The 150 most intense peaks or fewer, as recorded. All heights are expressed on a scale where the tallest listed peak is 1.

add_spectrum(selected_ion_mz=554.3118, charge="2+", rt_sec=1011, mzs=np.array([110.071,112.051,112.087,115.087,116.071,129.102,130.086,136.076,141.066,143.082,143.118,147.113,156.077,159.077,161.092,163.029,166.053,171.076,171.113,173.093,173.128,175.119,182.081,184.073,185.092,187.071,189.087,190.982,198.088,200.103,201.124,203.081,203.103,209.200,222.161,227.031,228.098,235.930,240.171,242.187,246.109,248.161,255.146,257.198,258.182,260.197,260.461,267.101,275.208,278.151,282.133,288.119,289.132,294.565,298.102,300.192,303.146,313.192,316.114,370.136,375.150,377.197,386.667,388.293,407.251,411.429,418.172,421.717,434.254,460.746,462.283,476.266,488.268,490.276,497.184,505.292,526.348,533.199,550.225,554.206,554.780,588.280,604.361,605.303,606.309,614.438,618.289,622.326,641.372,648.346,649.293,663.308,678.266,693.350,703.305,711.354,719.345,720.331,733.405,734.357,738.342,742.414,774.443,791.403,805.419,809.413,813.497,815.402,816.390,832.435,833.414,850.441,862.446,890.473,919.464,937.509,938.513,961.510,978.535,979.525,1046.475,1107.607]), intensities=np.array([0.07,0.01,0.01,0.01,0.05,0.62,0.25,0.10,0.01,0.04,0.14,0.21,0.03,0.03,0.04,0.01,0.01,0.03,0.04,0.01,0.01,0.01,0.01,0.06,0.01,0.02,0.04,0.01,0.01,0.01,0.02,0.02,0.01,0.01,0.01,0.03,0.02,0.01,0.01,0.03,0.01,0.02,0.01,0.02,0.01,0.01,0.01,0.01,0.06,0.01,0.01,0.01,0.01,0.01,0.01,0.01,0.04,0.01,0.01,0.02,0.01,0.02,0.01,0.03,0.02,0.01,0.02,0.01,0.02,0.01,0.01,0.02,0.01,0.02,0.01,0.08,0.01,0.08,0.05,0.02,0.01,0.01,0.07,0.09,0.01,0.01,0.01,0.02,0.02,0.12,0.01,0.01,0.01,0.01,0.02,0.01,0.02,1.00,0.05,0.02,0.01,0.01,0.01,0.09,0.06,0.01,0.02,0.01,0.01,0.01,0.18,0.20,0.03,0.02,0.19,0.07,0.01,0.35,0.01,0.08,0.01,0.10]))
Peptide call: AVYRDDLKK
Conf.: almost certain
Alternatives: none found
Chemical formula: C49H82N14O15
Calculated mass: 1106.6084 Da
Precursor error: +0.6 ppm
Explained intensity: 60%
Cleavages seen: 7 of 8
Protein: Protein S100-A8 (S100A8, P05109)
Residues the ladder does not order: A1-V2
Peak annotations: y1+ 147.113; y2+ 275.208; y3+ 388.293; y6+ 774.443; y7+ 937.509; b2+ 171.113; b4+ 490.276; b5+ 605.303; b6+ 720.331; b7+ 833.414; b8+ 961.510; y1-H2O+ 129.102; y1-NH3+ 130.086; y2-H2O+ 257.198; y2-NH3+ 258.182; y7-NH3++ 460.746; b5-NH3+ 588.280; b6-NH3+ 703.305; b7-H2O+ 815.402; b7-NH3+ 816.390; a2+ 143.118; a4+ 462.283; a7+ 805.419; precursor+ 1107.607; internal LK 242.187; internal YRDD 550.225; immonium R-NH3 112.087; immonium Y 136.076; b5+ isotope 606.309; y7+ isotope 938.513
Likely also present: STGEEVAMRK (2+, m/z 554.28): b2+ 189.087; b3+ 246.109; b4+ 375.150; y3+ 434.254; y4+ 505.292; y5+ 604.361; y6+ 733.405; y7+ 862.446; y8+ 919.464

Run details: Species sampled: Homo sapiens. Conditions of this sample: material: lung tumor tissue; clinical group: non-small cell lung carcinoma; extract: MHC class I immunoprecipitation (W6/32), eluted peptides. Take into account that no protease digestion was applied to these peptides. Run on orbitrap.